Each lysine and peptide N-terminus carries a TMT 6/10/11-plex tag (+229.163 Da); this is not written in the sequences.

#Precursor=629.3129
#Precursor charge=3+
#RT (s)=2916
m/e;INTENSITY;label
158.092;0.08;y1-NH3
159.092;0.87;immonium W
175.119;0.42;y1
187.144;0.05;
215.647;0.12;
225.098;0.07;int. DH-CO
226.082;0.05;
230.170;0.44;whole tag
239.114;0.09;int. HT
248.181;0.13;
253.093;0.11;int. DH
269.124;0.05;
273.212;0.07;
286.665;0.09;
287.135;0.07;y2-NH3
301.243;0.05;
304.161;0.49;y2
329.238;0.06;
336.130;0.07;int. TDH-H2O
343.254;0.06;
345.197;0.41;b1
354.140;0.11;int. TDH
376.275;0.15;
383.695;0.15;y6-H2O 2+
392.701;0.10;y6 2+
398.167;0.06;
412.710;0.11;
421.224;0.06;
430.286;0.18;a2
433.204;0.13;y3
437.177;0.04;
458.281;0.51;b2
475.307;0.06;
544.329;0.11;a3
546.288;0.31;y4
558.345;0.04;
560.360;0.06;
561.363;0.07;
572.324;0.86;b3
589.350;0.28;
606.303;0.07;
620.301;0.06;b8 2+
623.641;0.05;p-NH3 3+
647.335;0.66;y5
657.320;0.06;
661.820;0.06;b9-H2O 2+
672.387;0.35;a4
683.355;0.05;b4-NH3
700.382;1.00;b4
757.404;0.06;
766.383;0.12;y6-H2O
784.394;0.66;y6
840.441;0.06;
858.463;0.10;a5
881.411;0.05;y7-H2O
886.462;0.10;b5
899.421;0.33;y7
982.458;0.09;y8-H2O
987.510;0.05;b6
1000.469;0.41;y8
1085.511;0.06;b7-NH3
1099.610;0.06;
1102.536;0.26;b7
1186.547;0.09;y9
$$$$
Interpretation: DINQWTDHTIEER
Match confidence: near certain, 99%
Calculated mass: 1884.9169 Da
Precursor mass error: -0.0 ppm
Explained intensity: 84%
Backbone bonds with an ion: 12 of 12
Neutral mass: 1884.917 Da
Residues whose order the peaks leave open: none

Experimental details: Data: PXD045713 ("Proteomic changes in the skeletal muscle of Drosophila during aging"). Biological source: Drosophila melanogaster. Recorded for this sample: run type: fraction series; strain: w1118; material: thorax (skeletal muscle), male; mixed conditions: age 1 week and 8 weeks; fraction: 7. Protease used: trypsin. MS/MS on Orbitrap Fusion, fragmentation by HCD.